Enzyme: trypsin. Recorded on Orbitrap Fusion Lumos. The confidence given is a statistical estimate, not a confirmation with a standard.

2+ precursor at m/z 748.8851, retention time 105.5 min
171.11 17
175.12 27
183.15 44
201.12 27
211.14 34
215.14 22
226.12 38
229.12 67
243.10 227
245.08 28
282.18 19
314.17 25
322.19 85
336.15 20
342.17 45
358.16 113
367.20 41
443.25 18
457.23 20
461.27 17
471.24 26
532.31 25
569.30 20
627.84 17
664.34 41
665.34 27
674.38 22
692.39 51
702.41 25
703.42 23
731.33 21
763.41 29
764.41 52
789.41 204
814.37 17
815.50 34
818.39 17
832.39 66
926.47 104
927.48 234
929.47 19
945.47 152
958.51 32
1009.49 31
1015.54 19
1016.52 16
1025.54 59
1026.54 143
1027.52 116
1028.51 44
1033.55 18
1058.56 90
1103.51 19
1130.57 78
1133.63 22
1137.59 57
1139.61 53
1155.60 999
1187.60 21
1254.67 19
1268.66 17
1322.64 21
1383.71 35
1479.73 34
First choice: none found